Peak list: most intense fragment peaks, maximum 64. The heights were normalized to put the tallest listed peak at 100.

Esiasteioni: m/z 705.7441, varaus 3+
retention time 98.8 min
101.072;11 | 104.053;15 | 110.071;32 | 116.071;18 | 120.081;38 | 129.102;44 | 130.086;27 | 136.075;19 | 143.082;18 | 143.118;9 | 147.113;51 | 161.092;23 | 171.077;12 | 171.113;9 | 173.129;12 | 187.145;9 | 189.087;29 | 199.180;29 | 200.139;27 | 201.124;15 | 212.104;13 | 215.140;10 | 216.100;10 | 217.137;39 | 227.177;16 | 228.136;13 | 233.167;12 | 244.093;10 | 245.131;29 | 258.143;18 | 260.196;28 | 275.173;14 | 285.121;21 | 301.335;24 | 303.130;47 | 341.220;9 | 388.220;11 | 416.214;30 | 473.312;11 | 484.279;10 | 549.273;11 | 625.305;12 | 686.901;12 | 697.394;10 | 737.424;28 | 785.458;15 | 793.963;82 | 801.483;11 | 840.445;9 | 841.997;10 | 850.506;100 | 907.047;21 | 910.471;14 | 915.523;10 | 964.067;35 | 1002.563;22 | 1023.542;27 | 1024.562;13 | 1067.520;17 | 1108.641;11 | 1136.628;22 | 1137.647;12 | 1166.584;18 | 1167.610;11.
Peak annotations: 850.506 -> y15^2+ | 793.963 -> y14^2+ | 147.113 -> y1 | 303.130 -> b3 | 129.102 -> y1-18 | 964.067 -> y17^2+ | 416.214 -> b4 | 189.087 -> b2 | 199.180 -> LL-28 internal | 260.196 -> y2 | 737.424 -> y13^2+ | 200.139 -> NL-28 internal | 130.086 -> y1-17 | 161.092 -> a2 | 1002.563 -> y9 | 907.047 -> y16^2+ | 285.121 -> b3-18 | 227.177 -> LL internal | 201.124 -> LS internal | 785.458 -> y14-17^2+ | 228.136 -> NL internal | 171.077 -> b2-18 | 173.129 -> LS-28 internal | 686.901 -> y12^2+ | 388.220 -> a4 | 101.072 -> immonium Q | 473.312 -> y4 | 801.483 -> y7 | 215.140 -> LT internal | 841.997 -> y15-17^2+ | 216.100 -> TN internal | 915.523 -> y8 | 341.220 -> NLL internal | 187.145 -> LT-28 internal
Ranking:
1. STNLLLTRTLSNSLQNVIK: 0.99
Modifications: none | Calculated monoisotopic mass: 2114.2059 Da | Explained intensity: 62% | Protein match: Exocyst complex component 6B (Exoc6b, A6H5Z3) | Residues: 528-546 | Measured neutral mass: 2114.210 Da

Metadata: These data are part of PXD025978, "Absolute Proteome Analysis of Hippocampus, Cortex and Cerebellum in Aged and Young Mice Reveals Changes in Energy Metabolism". The origin of the sample is Mus musculus. Protease used: trypsin. Acquired on Q Exactive HF with HCD.